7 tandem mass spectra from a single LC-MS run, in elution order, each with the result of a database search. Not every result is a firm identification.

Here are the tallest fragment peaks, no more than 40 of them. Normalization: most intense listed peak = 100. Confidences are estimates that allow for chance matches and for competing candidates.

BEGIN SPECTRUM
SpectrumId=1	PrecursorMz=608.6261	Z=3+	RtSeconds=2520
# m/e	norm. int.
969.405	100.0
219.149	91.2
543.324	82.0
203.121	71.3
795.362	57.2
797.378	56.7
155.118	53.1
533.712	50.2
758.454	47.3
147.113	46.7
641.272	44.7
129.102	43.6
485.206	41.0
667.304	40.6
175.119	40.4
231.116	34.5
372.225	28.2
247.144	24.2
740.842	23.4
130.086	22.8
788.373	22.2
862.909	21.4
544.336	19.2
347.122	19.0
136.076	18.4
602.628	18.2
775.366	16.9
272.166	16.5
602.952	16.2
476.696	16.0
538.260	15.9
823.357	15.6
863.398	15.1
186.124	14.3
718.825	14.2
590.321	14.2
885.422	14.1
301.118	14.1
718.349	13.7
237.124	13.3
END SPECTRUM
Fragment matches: y1 at 175.119, y3-H2O^2 at 186.124, a2 at 203.121, b2 at 231.116, y5^2 at 272.166, y3-NH3 at 372.225, y5 at 543.324, prec-H2O^3 at 602.628, prec-NH3^3 at 602.952, b12^2 at 641.272, y14^2 at 740.842, y7 at 758.454, y15-H2O^2 at 788.373, y15^2 at 797.378, y16^2 at 862.909
Matches:
- VMLGETNPADSKPGTIR with a calcium ion in place of two protons (+37.947 Da) (unlocalised), toss-up, 40%
- another sequence or form, toss-up, 60%
Measured neutral mass: 1822.856 Da

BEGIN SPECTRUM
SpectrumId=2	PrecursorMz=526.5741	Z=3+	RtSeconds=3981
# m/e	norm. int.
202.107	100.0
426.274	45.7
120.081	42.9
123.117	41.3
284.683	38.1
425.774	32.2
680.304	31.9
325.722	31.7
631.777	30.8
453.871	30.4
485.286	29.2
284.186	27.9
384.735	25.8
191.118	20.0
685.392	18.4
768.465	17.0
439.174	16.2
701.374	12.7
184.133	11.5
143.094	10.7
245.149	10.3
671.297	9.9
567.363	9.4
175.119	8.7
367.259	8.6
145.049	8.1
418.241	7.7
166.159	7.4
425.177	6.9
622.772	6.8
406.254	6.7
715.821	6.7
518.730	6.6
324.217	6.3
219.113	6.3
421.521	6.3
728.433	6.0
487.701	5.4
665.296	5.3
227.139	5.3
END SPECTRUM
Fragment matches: imm. F at 120.081, y1 at 175.119, a2 at 191.118, b2 at 219.113, y4 at 418.241, y11^3 at 421.521, y12^3 at 453.871, y11-H2O^2 at 622.772, y11^2 at 631.777, y12-H2O^2 at 671.297, y12^2 at 680.304, y6 at 701.374, y13^2 at 715.821
Matches:
- FAPPEAPEPWSGVR, carrying a calcium ion in place of two protons (+37.947 Da) at an undetermined site, toss-up, 40%
- another sequence or form, toss-up, 60%
Measured neutral mass: 1576.700 Da

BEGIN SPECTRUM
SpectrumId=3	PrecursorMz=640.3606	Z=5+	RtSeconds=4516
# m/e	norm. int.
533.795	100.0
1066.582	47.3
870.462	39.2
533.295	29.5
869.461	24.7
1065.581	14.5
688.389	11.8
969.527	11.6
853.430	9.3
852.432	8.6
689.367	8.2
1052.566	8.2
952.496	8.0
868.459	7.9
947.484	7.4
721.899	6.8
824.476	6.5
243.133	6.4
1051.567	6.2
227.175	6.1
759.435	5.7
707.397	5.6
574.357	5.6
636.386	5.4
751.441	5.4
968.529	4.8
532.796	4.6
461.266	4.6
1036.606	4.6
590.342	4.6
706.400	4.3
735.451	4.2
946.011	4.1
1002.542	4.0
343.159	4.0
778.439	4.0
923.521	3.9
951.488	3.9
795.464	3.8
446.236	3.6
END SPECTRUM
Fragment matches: none
Matches: unassigned
Measured neutral mass: 3196.767 Da

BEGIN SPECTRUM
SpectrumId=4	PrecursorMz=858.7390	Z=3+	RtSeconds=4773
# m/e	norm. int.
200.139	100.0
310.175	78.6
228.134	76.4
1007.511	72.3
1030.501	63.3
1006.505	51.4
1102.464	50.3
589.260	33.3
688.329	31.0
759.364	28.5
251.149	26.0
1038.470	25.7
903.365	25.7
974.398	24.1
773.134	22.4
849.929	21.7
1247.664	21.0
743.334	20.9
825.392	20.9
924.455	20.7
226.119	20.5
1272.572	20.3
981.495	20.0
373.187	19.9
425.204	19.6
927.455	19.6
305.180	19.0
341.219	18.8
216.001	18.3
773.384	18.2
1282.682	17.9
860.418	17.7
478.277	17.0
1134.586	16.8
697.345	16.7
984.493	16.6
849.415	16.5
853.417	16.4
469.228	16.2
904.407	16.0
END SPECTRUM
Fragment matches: b2 at 226.119, int GLG at 228.134, y3 at 305.180, b3 at 373.187, b5 at 589.260, b6 at 688.329, y7 at 743.334, b7 at 759.364, b8 at 860.418, y8 at 903.365, y9 at 974.398, y11-CH4SO at 1038.470, y11 at 1102.464, y13 at 1272.572
Matches:
- (+26.02)-QAFTDVATGSLGQGLGAAC(+57.02)GM(+15.99)AYTGK, toss-up, 40%
- another sequence or form, toss-up, 60%
Measured neutral mass: 2573.195 Da

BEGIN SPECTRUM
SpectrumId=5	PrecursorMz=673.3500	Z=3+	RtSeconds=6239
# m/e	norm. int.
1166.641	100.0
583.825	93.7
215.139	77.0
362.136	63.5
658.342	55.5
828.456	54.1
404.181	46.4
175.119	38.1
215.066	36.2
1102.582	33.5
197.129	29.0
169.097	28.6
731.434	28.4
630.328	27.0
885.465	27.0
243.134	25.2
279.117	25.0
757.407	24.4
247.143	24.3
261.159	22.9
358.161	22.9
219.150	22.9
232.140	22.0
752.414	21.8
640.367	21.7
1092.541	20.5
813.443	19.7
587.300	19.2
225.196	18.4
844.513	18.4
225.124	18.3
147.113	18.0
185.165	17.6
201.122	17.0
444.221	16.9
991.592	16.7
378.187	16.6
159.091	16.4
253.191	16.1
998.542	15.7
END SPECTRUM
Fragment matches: int PA at 169.097, y1 at 175.119, b2 at 215.066, int FV-CO at 219.150, int FV at 247.143, int FM at 279.117, b3 at 362.136, int MFV at 378.187, y10^2 at 583.825, y4 at 587.300, y11^2 at 640.367, y5 at 658.342, y6 at 757.407, y7 at 885.465, y8 at 998.542, y10 at 1166.641
Matches:
- (+42.01)-GDFMFVIPALQVAHFQR, very likely, 90%
Molecular formula: C95H140N24O23S
Measured neutral mass: 2017.028 Da

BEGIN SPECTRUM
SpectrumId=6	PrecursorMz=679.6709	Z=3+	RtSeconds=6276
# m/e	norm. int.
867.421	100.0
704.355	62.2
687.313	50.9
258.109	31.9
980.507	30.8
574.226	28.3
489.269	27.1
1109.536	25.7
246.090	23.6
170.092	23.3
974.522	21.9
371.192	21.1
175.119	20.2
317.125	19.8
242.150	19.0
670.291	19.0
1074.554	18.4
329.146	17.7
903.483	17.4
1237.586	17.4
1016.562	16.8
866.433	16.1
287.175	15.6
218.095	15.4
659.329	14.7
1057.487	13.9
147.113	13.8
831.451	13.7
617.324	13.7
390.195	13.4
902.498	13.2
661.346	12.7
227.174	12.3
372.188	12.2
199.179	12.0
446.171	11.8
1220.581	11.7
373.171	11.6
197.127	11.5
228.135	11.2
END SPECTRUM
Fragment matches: y1 at 147.113, int II-CO at 199.179, a2 at 218.095, int II at 227.174, int QV at 228.135, int QI at 242.150, b2 at 246.090, int EQ at 258.109, b3 at 317.125, int AEQ at 329.146, int EQI at 371.192, y3-H2O at 372.188, y3-NH3 at 373.171, y3 at 390.195, b4 at 446.171, y4 at 489.269, b5 at 574.226, y5 at 617.324, b6-NH3 at 670.291, b6 at 687.313, y6 at 704.355, y7 at 867.421, y8 at 980.507, b9 at 1057.487, y9 at 1109.536, y10-NH3 at 1220.581, y10 at 1237.586
Matches:
- NMAEQIIQEIYSQVQS(+27.99)K, very likely, 90%
Molecular formula: C87H141N23O31S
Organism: Mus musculus
Measured neutral mass: 2035.991 Da

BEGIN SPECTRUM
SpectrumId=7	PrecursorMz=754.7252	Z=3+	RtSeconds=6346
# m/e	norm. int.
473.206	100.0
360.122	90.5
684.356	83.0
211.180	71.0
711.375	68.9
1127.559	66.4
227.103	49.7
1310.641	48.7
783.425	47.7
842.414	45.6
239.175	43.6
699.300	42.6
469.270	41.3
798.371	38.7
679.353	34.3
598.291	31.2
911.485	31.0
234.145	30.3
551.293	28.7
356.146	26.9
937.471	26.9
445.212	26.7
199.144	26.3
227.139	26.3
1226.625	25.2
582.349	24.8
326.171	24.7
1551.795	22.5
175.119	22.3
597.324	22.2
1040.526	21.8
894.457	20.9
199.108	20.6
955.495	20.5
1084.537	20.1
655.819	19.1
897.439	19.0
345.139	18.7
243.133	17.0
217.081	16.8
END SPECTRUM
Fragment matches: int PE-CO at 199.108, int VV at 199.144, a2 at 211.180, int SE at 217.081, int PE at 227.103, y2 at 234.145, b2 at 239.175, int PEV at 326.171, int SEQ at 345.139, int PDM(+15.99) at 360.122, int PDM(+15.99)I at 473.206, y5 at 597.324, b5 at 598.291, y6 at 684.356, int PDM(+15.99)IPE at 699.300, b6 at 711.375, y7 at 783.425, y8-NH3 at 894.457, y8 at 911.485, b8 at 937.471, y9 at 1040.526, y10 at 1127.559, y11 at 1226.625, y14 at 1551.795
Matches:
- (+26.02)-LVPDM(+15.99)IPEVVSEQVSSYLSK, likely, 80%
- (+26.02)-LVP(+15.99)DMIPEVVSEQVSSYLSK, long shot, 5%
- another sequence or form, long shot, 15%
Localization is not certain.
Organism: Mus musculus
Measured neutral mass: 2261.154 Da

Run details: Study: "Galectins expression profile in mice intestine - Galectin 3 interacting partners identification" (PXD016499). This one is from Mus musculus. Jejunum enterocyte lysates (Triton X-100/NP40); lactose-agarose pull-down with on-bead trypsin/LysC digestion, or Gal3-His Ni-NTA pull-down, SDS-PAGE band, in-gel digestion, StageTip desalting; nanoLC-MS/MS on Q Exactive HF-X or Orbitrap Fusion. Recorded for this sample: strain: C57BL/6; material: jejunum enterocytes. Protease for the digest: trypsin. The method of fragmentation was HCD.